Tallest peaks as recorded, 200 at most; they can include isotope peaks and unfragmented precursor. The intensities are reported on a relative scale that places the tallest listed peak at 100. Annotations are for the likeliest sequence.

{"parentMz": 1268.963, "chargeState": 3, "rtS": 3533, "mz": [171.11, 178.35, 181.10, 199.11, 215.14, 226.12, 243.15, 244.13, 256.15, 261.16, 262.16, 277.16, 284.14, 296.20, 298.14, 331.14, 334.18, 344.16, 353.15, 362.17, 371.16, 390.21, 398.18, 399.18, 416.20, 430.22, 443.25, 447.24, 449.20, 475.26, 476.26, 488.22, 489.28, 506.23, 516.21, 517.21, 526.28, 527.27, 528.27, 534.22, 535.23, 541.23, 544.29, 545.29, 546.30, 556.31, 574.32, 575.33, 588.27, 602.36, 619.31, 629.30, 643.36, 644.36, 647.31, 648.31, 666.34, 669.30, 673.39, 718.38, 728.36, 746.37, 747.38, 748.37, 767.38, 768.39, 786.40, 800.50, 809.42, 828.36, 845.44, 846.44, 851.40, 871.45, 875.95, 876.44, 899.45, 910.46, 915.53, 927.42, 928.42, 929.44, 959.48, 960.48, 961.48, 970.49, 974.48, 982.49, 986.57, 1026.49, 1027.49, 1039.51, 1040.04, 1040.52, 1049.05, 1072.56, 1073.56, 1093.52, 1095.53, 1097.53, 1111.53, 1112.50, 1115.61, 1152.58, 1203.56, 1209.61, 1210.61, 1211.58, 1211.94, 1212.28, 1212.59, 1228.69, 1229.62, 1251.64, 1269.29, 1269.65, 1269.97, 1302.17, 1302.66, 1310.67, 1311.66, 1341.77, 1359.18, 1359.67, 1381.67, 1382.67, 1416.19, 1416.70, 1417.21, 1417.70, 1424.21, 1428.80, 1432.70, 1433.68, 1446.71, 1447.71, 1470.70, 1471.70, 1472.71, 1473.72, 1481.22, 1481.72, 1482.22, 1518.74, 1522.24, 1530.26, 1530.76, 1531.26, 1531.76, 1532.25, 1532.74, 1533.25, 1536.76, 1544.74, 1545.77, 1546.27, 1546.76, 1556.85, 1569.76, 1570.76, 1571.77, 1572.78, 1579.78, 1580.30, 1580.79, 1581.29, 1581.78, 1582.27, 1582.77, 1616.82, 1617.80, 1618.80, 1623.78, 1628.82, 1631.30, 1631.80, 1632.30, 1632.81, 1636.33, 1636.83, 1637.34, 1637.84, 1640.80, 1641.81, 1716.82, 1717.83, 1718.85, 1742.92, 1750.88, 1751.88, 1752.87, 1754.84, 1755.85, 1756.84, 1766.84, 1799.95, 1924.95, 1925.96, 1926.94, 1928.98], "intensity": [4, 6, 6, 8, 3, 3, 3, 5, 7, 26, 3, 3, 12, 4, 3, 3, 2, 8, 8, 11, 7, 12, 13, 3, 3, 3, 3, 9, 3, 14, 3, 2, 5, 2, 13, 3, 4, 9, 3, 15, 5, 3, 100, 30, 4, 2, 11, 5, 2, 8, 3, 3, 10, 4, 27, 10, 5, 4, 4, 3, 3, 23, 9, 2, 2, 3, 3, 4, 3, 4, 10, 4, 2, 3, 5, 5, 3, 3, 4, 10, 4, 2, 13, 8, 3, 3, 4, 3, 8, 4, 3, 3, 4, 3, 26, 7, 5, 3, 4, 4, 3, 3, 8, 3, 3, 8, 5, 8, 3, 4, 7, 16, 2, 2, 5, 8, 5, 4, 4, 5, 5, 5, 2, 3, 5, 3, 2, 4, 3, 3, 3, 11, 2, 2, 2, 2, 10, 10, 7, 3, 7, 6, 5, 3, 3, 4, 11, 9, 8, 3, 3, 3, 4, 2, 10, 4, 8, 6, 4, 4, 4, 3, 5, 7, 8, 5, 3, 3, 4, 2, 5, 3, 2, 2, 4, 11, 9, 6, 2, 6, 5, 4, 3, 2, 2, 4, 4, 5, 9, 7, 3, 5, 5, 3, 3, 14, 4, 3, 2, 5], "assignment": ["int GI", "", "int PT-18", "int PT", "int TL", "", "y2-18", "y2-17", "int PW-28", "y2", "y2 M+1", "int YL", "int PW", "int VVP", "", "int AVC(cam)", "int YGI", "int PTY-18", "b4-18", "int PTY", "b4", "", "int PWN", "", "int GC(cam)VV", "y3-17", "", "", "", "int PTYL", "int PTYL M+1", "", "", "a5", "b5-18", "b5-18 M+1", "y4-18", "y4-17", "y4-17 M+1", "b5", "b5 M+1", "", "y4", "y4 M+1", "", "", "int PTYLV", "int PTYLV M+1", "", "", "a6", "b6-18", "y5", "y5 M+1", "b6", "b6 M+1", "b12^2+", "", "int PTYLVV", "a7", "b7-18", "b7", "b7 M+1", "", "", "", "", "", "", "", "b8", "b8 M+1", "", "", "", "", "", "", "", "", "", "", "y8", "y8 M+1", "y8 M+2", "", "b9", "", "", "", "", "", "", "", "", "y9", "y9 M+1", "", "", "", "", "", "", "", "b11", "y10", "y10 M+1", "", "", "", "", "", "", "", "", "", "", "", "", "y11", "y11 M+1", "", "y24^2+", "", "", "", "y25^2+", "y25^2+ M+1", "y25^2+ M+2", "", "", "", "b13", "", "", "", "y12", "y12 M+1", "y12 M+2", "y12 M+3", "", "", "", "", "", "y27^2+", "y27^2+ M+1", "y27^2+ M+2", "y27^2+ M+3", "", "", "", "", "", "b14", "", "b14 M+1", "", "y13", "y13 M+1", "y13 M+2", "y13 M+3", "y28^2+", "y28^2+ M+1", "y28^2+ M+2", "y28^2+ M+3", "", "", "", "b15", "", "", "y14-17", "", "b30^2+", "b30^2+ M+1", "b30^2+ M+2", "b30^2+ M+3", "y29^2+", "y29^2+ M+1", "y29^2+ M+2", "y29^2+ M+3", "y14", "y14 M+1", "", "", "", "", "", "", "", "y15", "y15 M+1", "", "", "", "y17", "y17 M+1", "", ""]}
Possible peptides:
1) GDPTYLVVENDKTLATYGINAVC(cam)THLGC(cam)VVPWNK	0.99
Mods: carbamidomethylation on C23 and carbamidomethylation on C28
Formula: C169H262N44O52S2
Share of listed intensity explained: 62%
Precursor neutral mass: 3803.867 Da

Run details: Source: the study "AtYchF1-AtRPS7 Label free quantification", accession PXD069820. The sample material stems from Arabidopsis thaliana. Peptides were produced with trypsin as the protease. Fragmentation was carried out by HCD, with Orbitrap Fusion Lumos as the instrument.